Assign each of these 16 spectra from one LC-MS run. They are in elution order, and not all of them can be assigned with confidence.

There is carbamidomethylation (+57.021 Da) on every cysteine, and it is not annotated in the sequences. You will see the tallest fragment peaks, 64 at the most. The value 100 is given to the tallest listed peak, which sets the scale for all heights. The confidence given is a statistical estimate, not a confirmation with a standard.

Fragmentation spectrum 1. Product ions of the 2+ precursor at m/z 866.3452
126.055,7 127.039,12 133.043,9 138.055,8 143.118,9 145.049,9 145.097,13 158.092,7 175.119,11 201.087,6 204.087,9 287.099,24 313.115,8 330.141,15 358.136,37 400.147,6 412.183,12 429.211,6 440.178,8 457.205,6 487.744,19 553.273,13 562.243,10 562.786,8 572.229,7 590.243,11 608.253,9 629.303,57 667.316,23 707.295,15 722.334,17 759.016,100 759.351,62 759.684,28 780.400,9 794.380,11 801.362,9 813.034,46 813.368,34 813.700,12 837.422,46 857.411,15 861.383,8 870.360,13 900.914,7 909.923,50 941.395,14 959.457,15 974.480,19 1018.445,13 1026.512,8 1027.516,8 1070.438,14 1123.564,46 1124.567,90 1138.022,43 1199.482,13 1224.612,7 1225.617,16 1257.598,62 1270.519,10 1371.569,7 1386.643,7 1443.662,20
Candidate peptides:
- AECTAEEAYSNTDDR	90%
Modifications: only the fixed ones | Monoisotopic mass: 1730.6690 Da | Error: +4.0 ppm | Precursor neutral mass: 1730.676 Da
Assigned peaks: [(133.043, "imm. C(cam)"), (158.092, "y1-NH3"), (175.119, "y1"), (201.087, "b2"), (707.295, "y6"), (870.360, "y7"), (941.395, "y8"), (1070.438, "y9"), (1199.482, "y10"), (1270.519, "y11"), (1371.569, "y12")]

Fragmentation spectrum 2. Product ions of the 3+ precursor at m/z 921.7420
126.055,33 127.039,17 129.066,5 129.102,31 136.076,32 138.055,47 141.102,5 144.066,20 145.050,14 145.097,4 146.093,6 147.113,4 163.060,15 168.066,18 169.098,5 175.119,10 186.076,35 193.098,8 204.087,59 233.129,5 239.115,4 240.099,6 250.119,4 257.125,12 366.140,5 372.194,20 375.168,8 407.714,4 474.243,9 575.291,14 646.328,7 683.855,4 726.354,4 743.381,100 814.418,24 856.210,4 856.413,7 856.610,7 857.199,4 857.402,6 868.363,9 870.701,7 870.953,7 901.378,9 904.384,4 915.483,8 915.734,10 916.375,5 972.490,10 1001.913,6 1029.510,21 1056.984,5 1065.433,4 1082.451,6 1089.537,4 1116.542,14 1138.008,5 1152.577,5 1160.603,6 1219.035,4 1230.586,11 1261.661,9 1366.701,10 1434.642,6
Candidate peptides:
- QQPYNSGSGYGSSGYNSGGTAPATGNQR	90%
Modifications: none | Monoisotopic mass: 2762.1917 Da | Error: +4.5 ppm | Precursor neutral mass: 2762.204 Da
Assigned peaks: [(136.076, "imm. Y"), (141.102, "int(AP-CO)"), (169.098, "int(AP)"), (175.119, "y1"), (239.115, "b2-H2O"), (240.099, "b2-NH3"), (257.125, "b2"), (372.194, "y7^2"), (375.168, "int(PYN)"), (407.714, "y8^2"), (474.243, "y4"), (575.291, "y5"), (646.328, "y6"), (726.354, "y7-NH3"), (743.381, "y7"), (814.418, "y8"), (901.378, "b9-H2O"), (915.734, "p-H2O^3"), (972.490, "y10"), (1029.510, "y11"), (1065.433, "b10-NH3"), (1082.451, "b10"), (1116.542, "y12"), (1230.586, "y13")]

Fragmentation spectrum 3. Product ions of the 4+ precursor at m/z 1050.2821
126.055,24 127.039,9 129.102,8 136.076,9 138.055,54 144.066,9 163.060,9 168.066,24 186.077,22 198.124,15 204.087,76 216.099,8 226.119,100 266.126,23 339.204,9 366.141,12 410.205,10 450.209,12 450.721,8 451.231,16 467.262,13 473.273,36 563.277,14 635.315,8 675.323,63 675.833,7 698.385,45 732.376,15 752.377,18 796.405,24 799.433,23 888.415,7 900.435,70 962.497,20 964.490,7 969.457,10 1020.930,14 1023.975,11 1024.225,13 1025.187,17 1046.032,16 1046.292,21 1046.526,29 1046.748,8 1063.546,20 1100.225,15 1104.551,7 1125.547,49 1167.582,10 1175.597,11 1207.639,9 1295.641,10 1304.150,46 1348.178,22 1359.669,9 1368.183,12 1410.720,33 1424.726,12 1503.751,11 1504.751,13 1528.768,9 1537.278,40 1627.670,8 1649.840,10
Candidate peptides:
- EINLLESKYMELNQLQAGLIDDSLRSVNTEEINFMK	60%
Precursor neutral mass: 4197.099 Da
Assigned peaks: [(129.102, "y1-H2O"), (136.076, "imm. Y"), (635.315, "y5-NH3"), (675.833, "b11^2"), (732.376, "b12^2"), (1046.032, "p-NH3^4"), (1359.669, "y24-NH3^2"), (1368.183, "y24^2"), (1424.726, "y25^2"), (1528.768, "b27-NH3^2"), (1649.840, "y14-H2O")]

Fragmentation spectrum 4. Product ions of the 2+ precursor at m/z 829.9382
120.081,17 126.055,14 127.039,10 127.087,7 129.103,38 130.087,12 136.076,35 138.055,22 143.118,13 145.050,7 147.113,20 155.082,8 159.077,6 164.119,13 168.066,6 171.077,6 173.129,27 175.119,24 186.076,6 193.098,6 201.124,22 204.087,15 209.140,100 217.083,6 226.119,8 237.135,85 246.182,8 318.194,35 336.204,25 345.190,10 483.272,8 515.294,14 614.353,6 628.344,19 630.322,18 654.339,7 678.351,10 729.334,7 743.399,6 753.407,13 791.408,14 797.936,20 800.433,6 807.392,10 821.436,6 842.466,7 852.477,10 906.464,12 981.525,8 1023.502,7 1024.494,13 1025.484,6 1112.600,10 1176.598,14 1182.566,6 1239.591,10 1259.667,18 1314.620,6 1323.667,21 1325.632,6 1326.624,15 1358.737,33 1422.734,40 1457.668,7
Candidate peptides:
- HVVFGNVVEGM(ox)EVVK	99%
Modifications: oxidation on M11 | Monoisotopic mass: 1657.8498 Da | Error: +7.3 ppm | Precursor neutral mass: 1657.862 Da
Assigned peaks: [(120.081, "imm. F"), (129.103, "y1-H2O"), (130.087, "y1-NH3"), (147.113, "y1"), (209.140, "a2"), (237.135, "b2"), (246.182, "y2"), (318.194, "b3-H2O"), (336.204, "b3"), (483.272, "b4"), (614.353, "y6-CH4SO"), (654.339, "b6"), (678.351, "y6"), (743.399, "y7-CH4SO"), (753.407, "b7"), (797.936, "p-CH4SO^2"), (807.392, "y7"), (842.466, "y8-CH4SO"), (852.477, "b8"), (906.464, "y8"), (981.525, "b9"), (1112.600, "y11-CH4SO"), (1176.598, "y11"), (1259.667, "y12-CH4SO"), (1314.620, "b12"), (1323.667, "y12"), (1358.737, "y13-CH4SO"), (1422.734, "y13")]

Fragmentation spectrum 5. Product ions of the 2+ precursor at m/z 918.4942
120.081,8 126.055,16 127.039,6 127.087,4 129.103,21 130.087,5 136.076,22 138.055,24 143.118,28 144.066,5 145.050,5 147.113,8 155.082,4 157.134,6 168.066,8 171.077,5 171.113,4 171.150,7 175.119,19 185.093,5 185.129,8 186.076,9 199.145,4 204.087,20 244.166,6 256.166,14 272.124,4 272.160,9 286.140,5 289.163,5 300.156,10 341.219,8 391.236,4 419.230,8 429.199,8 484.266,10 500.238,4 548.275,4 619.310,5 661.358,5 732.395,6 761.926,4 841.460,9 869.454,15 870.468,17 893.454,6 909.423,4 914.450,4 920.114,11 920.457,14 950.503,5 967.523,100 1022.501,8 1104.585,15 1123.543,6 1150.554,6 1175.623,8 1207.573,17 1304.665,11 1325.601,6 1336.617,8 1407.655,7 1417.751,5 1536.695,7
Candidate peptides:
- ALAYIEAHPPSPSVVER	99%
Modifications: none | Monoisotopic mass: 1834.9577 Da | Error: +8.8 ppm | Precursor neutral mass: 1834.974 Da
Assigned peaks: [(136.076, "imm. Y"), (157.134, "a2"), (171.150, "int(VV-CO)"), (175.119, "y1"), (185.093, "int(PS)"), (185.129, "b2"), (199.145, "int(VV)"), (256.166, "b3"), (272.124, "int(SPS)"), (391.236, "a4"), (419.230, "b4"), (484.266, "y9^2"), (661.358, "b6"), (732.395, "b7"), (841.460, "a8"), (869.454, "b8"), (870.468, "y8"), (950.503, "y9-NH3"), (967.523, "y9"), (1104.585, "y10"), (1175.623, "y11"), (1304.665, "y12"), (1417.751, "y13")]

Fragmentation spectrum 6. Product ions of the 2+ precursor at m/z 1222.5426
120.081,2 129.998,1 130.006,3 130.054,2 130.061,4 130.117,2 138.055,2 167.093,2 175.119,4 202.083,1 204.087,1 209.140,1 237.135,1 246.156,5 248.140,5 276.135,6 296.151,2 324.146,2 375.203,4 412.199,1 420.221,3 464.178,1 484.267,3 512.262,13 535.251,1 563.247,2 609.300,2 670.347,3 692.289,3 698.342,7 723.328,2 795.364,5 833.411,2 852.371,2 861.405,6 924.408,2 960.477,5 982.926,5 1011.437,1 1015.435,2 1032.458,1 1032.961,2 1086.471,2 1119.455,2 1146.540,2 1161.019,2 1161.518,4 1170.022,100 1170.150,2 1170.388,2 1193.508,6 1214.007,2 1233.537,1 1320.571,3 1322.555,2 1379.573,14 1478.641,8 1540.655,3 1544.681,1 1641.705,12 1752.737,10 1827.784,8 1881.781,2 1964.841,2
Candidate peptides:
- FDSNVEPDGYSFAYETSDGTSR	90%
Modifications: none | Monoisotopic mass: 2443.0088 Da | Error: +25.3 ppm | Precursor neutral mass: 2443.071 Da
Assigned peaks: [(120.081, "imm. F"), (175.119, "y1"), (420.221, "y4"), (464.178, "b4"), (535.251, "y5"), (563.247, "b5"), (692.289, "b6"), (723.328, "y7"), (852.371, "y8"), (1015.435, "y9"), (1086.471, "y10"), (1214.007, "p-NH3^2"), (1233.537, "y11"), (1320.571, "y12"), (1540.655, "y14"), (1752.737, "y16"), (1881.781, "y17")]

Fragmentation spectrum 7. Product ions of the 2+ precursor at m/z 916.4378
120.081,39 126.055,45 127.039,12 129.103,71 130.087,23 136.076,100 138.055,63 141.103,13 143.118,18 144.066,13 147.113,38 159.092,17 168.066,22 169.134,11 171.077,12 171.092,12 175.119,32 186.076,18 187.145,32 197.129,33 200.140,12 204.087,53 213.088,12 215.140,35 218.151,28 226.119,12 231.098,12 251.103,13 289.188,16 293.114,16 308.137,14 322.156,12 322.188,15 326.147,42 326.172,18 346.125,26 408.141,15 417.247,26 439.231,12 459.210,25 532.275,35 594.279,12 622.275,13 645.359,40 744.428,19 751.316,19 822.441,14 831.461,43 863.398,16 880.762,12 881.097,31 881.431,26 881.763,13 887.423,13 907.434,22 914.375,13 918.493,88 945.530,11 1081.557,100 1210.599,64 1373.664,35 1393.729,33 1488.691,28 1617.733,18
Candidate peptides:
- LTEDYEYSSVLDQAAK	99%
Modifications: none | Monoisotopic mass: 1830.8523 Da | Error: +4.8 ppm | Precursor neutral mass: 1830.861 Da
Assigned peaks: [(129.103, "y1-H2O"), (130.087, "y1-NH3"), (136.076, "imm. Y"), (147.113, "y1"), (187.145, "a2"), (197.129, "b2-H2O"), (200.140, "y2-H2O"), (213.088, "int(TE-H2O)"), (215.140, "b2"), (218.151, "y2"), (231.098, "int(TE)"), (251.103, "int(YS)"), (289.188, "y3"), (293.114, "int(YE)"), (326.172, "b3-H2O"), (346.125, "int(TED)"), (408.141, "int(EDY)"), (417.247, "y4"), (459.210, "b4"), (532.275, "y5"), (594.279, "a5"), (622.275, "b5"), (645.359, "y6"), (744.428, "y7"), (751.316, "b6"), (831.461, "y8"), (907.434, "p-H2O^2"), (914.375, "b7"), (918.493, "y9"), (1081.557, "y10"), (1210.599, "y11"), (1373.664, "y12"), (1488.691, "y13"), (1617.733, "y14")]

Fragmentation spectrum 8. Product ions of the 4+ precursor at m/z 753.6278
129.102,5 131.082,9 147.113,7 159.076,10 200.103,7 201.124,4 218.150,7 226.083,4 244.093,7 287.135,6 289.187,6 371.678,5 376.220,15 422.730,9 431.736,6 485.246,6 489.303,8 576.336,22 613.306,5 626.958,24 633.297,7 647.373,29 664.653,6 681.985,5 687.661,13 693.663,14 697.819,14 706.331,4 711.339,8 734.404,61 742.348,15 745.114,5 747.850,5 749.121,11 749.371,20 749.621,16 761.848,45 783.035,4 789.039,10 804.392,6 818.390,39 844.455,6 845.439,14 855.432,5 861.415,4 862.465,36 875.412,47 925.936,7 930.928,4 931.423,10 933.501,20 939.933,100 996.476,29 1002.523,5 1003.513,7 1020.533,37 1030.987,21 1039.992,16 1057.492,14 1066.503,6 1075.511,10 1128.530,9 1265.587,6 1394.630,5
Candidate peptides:
- RQAEQELSDAHEQLNELSAQSASLSAAK	99%
Modifications: none | Monoisotopic mass: 3010.4592 Da | Error: +7.6 ppm | Precursor neutral mass: 3010.482 Da
Assigned peaks: [(129.102, "y1-H2O"), (131.082, "int(SA-CO)"), (147.113, "y1"), (159.076, "int(SA)"), (200.103, "int(QA)"), (201.124, "y2-NH3"), (218.150, "y2"), (226.083, "int(NE-H2O)"), (244.093, "int(NE)"), (287.135, "int(SAQ)"), (289.187, "y3"), (371.678, "b6^2"), (376.220, "y4"), (422.730, "y9-H2O^2"), (431.736, "y9^2"), (485.246, "b4"), (489.303, "y5"), (576.336, "y6"), (613.306, "b5"), (626.958, "b16^3"), (633.297, "b11^2"), (647.373, "y7"), (664.653, "b17^3"), (693.663, "b18^3"), (697.819, "b12^2"), (734.404, "y8"), (742.348, "b6"), (749.121, "p-H2O^4"), (749.371, "p-NH3^4"), (749.621, "p-NH3^4 13C"), (761.848, "b13^2"), (789.039, "b21^3"), (818.390, "b14^2"), (844.455, "y9-H2O"), (845.439, "y9-NH3"), (855.432, "b7"), (862.465, "y9"), (875.412, "b15^2"), (930.928, "b16-H2O^2"), (931.423, "b16-NH3^2"), (933.501, "y10"), (939.933, "b16^2"), (996.476, "b17^2"), (1002.523, "y11-H2O"), (1003.513, "y11-NH3"), (1020.533, "y11"), (1030.987, "b18-H2O^2"), (1039.992, "b18^2"), (1057.492, "b9"), (1066.503, "b19-H2O^2"), (1075.511, "b19^2"), (1128.530, "b10"), (1265.587, "b11"), (1394.630, "b12")]

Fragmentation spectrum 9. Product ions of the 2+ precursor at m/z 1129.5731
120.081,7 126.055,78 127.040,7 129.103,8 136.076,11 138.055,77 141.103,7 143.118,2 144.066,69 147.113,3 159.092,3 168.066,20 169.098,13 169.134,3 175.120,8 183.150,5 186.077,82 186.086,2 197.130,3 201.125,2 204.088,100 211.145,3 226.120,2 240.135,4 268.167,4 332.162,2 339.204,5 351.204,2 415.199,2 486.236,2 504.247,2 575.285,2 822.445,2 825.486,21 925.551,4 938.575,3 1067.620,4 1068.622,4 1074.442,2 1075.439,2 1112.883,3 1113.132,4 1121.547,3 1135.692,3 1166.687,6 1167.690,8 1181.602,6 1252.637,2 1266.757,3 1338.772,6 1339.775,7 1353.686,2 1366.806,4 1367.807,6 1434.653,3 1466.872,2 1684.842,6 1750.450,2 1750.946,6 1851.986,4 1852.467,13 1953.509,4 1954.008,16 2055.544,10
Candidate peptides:
- DESCTAEVTVVELPPEIITR	90%
Modifications: only the fixed ones | Monoisotopic mass: 2257.1148 Da | Error: +7.5 ppm | Precursor neutral mass: 2257.132 Da
Assigned peaks: [(175.120, "y1"), (825.486, "y7"), (938.575, "y8"), (1067.620, "y9"), (1068.622, "y9 13C"), (1074.442, "b10-H2O"), (1075.439, "b10-H2O 13C"), (1166.687, "y10"), (1167.690, "y10 13C"), (1366.806, "y12"), (1367.807, "y12 13C")]

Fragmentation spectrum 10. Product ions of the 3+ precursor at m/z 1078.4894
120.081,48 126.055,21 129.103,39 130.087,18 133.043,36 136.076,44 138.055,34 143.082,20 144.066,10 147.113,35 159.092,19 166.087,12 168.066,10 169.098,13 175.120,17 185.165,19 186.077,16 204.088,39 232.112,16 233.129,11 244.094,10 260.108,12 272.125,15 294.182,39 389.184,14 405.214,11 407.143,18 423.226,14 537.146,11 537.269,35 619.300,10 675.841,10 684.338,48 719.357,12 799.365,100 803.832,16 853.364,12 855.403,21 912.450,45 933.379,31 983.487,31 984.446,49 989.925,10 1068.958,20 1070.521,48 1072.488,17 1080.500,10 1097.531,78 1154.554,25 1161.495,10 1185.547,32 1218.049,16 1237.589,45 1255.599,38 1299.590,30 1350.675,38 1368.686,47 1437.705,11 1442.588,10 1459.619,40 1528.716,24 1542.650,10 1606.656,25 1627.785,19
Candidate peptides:
- AAEFDALHEIGTICVM(ox)CNDSAIDFNEFK	99%
Modifications: oxidation on M16 | Monoisotopic mass: 3232.4151 Da | Error: +9.7 ppm | Precursor neutral mass: 3232.446 Da
Assigned peaks: [(120.081, "imm. F"), (129.103, "y1-H2O"), (130.087, "y1-NH3"), (133.043, "imm. C(cam)"), (143.082, "b2"), (147.113, "y1"), (232.112, "int(CV-CO)"), (244.094, "int(NE)"), (260.108, "int(CV)"), (272.125, "b3"), (294.182, "y2"), (405.214, "y3-H2O"), (407.143, "int(CVM(ox))"), (423.226, "y3"), (537.146, "int(M(ox)CND)"), (537.269, "y4"), (619.300, "b12-H2O^2"), (675.841, "b13-H2O^2"), (684.338, "y5"), (799.365, "y6"), (803.832, "y13^2"), (853.364, "y14^2"), (855.403, "b8"), (912.450, "y7"), (933.379, "y15^2"), (983.487, "y8"), (984.446, "b9"), (989.925, "y16^2"), (1068.958, "y18^2"), (1070.521, "y9"), (1072.488, "p-H2O^3"), (1097.531, "b10"), (1154.554, "b11"), (1161.495, "b21^2"), (1185.547, "y10"), (1218.049, "b22^2"), (1237.589, "b12-H2O"), (1255.599, "b12"), (1299.590, "y11"), (1350.675, "b13-H2O"), (1368.686, "b13"), (1442.588, "y12-NH3"), (1459.619, "y12"), (1528.716, "b14"), (1542.650, "y13-CH4SO"), (1606.656, "y13"), (1627.785, "b15")]

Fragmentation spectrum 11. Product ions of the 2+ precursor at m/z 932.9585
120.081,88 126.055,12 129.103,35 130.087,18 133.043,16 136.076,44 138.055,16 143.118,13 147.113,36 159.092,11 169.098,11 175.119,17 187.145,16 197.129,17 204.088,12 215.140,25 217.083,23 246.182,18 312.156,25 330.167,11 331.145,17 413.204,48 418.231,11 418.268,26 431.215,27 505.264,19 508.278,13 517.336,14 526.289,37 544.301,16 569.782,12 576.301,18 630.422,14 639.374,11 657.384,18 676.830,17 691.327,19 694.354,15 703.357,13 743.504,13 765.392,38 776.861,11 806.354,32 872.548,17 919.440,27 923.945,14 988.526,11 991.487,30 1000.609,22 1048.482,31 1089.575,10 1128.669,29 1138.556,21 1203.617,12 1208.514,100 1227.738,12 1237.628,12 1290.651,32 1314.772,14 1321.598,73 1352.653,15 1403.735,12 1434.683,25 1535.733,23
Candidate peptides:
- DTITLLCELDDASGDVK	99%
Modifications: only the fixed ones | Monoisotopic mass: 1863.8772 Da | Error: +13.5 ppm | Precursor neutral mass: 1863.902 Da
Assigned peaks: [(129.103, "y1-H2O"), (130.087, "y1-NH3"), (133.043, "imm. C(cam)"), (147.113, "y1"), (187.145, "int(TI-CO)"), (197.129, "int(TI-H2O)"), (215.140, "int(TI)"), (217.083, "b2"), (246.182, "y2"), (312.156, "b3-H2O"), (330.167, "b3"), (413.204, "b4-H2O"), (418.231, "y4"), (431.215, "b4"), (505.264, "y5"), (526.289, "b5-H2O"), (544.301, "b5"), (576.301, "y6"), (639.374, "b6-H2O"), (657.384, "b6"), (691.327, "y7"), (806.354, "y8"), (919.440, "y9"), (923.945, "p-H2O^2"), (1048.482, "y10"), (1208.514, "y11"), (1321.598, "y12"), (1434.683, "y13"), (1535.733, "y14")]
Likely also present: TAAIHAEAPEFVDMSVQQEILVTGIK (3+, m/z 933.16): y4 418.268, y5 517.336, y6 630.422, b7 694.354, y7 743.504, b8 765.392, y8 872.548, b10 991.487, y9 1000.609, y10 1128.669, b11 1138.556, y11 1227.738, b12 1237.628, y12 1314.772, b13 1352.653

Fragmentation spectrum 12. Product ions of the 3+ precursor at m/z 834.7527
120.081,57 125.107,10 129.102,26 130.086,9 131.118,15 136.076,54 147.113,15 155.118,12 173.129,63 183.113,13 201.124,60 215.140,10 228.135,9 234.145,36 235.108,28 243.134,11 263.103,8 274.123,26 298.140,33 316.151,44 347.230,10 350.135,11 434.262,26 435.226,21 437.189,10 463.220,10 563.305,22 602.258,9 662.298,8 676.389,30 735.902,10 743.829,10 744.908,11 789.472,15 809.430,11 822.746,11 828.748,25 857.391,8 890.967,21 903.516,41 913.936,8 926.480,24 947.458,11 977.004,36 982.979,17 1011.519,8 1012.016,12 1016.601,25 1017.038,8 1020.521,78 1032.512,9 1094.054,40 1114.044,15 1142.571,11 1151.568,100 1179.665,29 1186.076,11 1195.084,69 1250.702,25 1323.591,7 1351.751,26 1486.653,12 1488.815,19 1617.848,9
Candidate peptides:
- LSDFSTAYEHTAYINLLESISK	99%
Modifications: none | Monoisotopic mass: 2501.2326 Da | Error: +1.5 ppm | Precursor neutral mass: 2501.236 Da
Assigned peaks: [(120.081, "imm. F"), (129.102, "y1-H2O"), (130.086, "y1-NH3"), (136.076, "imm. Y"), (147.113, "y1"), (173.129, "a2"), (183.113, "b2-H2O"), (201.124, "b2"), (215.140, "int(LE-CO)"), (228.135, "int(IN)"), (234.145, "y2"), (235.108, "int(FS)"), (243.134, "int(LE)"), (263.103, "int(DF)"), (298.140, "b3-H2O"), (316.151, "b3"), (347.230, "y3"), (350.135, "int(SDF)"), (434.262, "y4"), (435.226, "a4"), (463.220, "b4"), (563.305, "y5"), (662.298, "b12^2"), (676.389, "y6"), (735.902, "y13-H2O^2"), (743.829, "b13^2"), (744.908, "y13^2"), (789.472, "y7"), (809.430, "y14^2"), (828.748, "p-H2O^3"), (857.391, "b15^2"), (890.967, "y15^2"), (903.516, "y8"), (913.936, "b16^2"), (926.480, "y16^2"), (977.004, "y17^2"), (1011.519, "y18-H2O^2"), (1012.016, "y18-NH3^2"), (1016.601, "y9"), (1020.521, "y18^2"), (1094.054, "y19^2"), (1142.571, "y20-H2O^2"), (1151.568, "y20^2"), (1179.665, "y10"), (1186.076, "y21-H2O^2"), (1195.084, "y21^2"), (1250.702, "y11"), (1323.591, "b12"), (1351.751, "y12"), (1486.653, "b13"), (1488.815, "y13"), (1617.848, "y14")]

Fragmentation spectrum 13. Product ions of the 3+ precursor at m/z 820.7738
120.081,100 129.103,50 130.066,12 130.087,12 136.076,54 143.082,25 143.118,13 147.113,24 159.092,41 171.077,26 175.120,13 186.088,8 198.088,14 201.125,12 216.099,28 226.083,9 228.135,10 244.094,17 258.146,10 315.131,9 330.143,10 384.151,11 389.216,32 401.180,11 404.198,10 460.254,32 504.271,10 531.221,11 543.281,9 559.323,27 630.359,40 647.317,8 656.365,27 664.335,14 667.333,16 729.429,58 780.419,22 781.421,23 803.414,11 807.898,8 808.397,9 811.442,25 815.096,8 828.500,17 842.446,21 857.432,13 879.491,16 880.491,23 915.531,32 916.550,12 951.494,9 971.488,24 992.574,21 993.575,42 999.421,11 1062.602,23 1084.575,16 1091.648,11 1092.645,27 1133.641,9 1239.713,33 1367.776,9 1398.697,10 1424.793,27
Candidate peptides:
- KEDVALWEINEAFSVVAVANQK	99%
Modifications: none | Monoisotopic mass: 2459.2696 Da | Error: +12.2 ppm | Precursor neutral mass: 2459.300 Da
Assigned peaks: [(120.081, "imm. F"), (129.103, "y1-H2O"), (130.087, "y1-NH3"), (147.113, "y1"), (159.092, "imm. W"), (186.088, "int(AN)"), (216.099, "int(NE-CO)"), (226.083, "int(NE-H2O)"), (228.135, "int(IN)"), (244.094, "int(NE)"), (258.146, "b2"), (315.131, "int(NEA)"), (389.216, "y3"), (460.254, "y4"), (543.281, "b5"), (559.323, "y5"), (630.359, "y6"), (656.365, "b6"), (664.335, "b11^2"), (729.429, "y7"), (807.898, "b14-H2O^2"), (808.397, "b14-NH3^2"), (815.096, "p-NH3^3"), (828.500, "y8"), (842.446, "b7"), (857.432, "b15-H2O^2"), (915.531, "y9"), (951.494, "b17^2"), (971.488, "b8"), (1062.602, "y10"), (1084.575, "b9"), (1133.641, "y11"), (1398.697, "b12")]

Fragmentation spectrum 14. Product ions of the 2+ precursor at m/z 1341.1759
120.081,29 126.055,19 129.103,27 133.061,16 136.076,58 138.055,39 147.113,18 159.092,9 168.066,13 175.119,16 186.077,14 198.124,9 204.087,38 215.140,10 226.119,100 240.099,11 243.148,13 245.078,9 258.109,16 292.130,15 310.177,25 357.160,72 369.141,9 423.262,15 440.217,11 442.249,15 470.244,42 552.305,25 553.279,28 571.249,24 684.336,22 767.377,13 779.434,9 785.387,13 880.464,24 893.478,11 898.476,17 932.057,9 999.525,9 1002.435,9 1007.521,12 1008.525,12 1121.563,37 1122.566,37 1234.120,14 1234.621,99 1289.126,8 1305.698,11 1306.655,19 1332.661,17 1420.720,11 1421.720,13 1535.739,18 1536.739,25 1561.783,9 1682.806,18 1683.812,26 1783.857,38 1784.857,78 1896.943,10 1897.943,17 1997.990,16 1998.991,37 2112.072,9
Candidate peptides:
- DVPQMITITFDDAINNNNIELYK	99%
Modifications: none | Monoisotopic mass: 2680.3054 Da | Error: +11.9 ppm | Precursor neutral mass: 2680.337 Da
Assigned peaks: [(120.081, "imm. F"), (129.103, "y1-H2O"), (136.076, "imm. Y"), (147.113, "y1"), (198.124, "int(PQ-CO)"), (215.140, "int(IT)"), (226.119, "int(PQ)"), (310.177, "y2"), (357.160, "int(PQM)"), (423.262, "y3"), (440.217, "b4"), (470.244, "int(PQMI)"), (552.305, "y4"), (684.336, "b6"), (767.377, "b7-H2O"), (779.434, "y6"), (785.387, "b7"), (880.464, "b8-H2O"), (893.478, "y7"), (898.476, "b8"), (999.525, "b9"), (1007.521, "y8"), (1008.525, "y8 13C"), (1121.563, "y9"), (1122.566, "y9 13C"), (1234.120, "y21^2"), (1305.698, "y11"), (1332.661, "p-NH3^2"), (1420.720, "y12"), (1421.720, "y12 13C"), (1535.739, "y13"), (1536.739, "y13 13C"), (1682.806, "y14"), (1683.812, "y14 13C"), (1783.857, "y15"), (1784.857, "y15 13C"), (1896.943, "y16"), (1897.943, "y16 13C"), (1997.990, "y17")]

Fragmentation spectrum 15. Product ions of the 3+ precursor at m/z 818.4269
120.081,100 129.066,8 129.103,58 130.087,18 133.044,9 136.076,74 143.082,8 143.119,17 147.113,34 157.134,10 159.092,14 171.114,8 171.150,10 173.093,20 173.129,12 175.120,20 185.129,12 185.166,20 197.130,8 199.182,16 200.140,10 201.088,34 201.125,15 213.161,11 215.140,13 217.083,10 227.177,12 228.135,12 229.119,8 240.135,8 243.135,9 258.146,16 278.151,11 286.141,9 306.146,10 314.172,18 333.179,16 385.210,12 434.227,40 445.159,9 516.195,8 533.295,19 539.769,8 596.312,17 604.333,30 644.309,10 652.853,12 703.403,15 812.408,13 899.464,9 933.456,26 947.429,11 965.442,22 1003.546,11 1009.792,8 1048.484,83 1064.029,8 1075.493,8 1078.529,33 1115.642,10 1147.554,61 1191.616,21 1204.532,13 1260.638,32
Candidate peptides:
- MSEIYSHQSFQTDEALNILVK	60%
- VTDTTIRHSRHSLDAMLFSHK selected as M+1	15%
More than one peptide fits the precursor and some of the fragments.
Precursor neutral mass: 2452.259 Da
Assigned peaks, taking the likeliest candidate: [(120.081, "imm. F"), (129.103, "y1-H2O"), (130.087, "y1-NH3"), (136.076, "imm. Y"), (147.113, "y1"), (812.408, "p-H2O^3"), (1115.642, "y10")]

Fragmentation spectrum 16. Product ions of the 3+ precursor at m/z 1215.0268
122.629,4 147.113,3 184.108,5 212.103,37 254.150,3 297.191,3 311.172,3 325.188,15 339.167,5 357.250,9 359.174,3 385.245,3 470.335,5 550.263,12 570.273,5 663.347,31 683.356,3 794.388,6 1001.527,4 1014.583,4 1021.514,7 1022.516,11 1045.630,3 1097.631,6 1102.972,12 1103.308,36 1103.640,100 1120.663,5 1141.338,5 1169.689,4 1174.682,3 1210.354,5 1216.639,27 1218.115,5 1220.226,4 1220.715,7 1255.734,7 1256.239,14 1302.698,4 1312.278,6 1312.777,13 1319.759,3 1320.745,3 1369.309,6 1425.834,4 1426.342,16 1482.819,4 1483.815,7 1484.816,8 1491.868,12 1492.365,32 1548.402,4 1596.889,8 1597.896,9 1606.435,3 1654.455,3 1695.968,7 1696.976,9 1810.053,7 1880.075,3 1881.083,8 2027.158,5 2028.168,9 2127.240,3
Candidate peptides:
- (pyro)-QNLPNLMNLLATVLVFAIVIYFQGFRVDLPIK	90%
Modifications: cyclisation to pyroglutamate on the N-terminus | Monoisotopic mass: 3642.0412 Da | Error: +4.8 ppm | Precursor neutral mass: 3642.059 Da
Assigned peaks: [(147.113, "y1"), (311.172, "a3"), (339.167, "b3"), (357.250, "y3"), (470.335, "y4"), (550.263, "b5"), (663.347, "b6"), (794.388, "b7"), (1021.514, "b9"), (1319.759, "y11"), (1482.819, "y12")]

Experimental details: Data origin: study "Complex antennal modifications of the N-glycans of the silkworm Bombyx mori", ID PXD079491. The sample under study is from Bombyx mori. The study characterises the N-glycome and N-glycoproteome of the silkworm Bombyx mori larvae and pupae, including virus-susceptible and virus-resistant strains, and finds glucuronylated and phosphorylcholine-modified glycans. The deposited run is a HILIC-enriched tryptic glycopeptide sample used to identify which proteins carry these glycans. Silkworm proteins, HILIC-enriched and trypsin-digested in solution (or gel bands in-gel digested), run on an Ultimate 3000 nano-HPLC with PepMap precolumn and a Q Exactive HF by LC-MS/MS. Sample details: extract: HILIC glycopeptide enrichment, trypsin in-solution digest. Cleaved with trypsin. Which instrument and fragmentation? Q Exactive HF and HCD.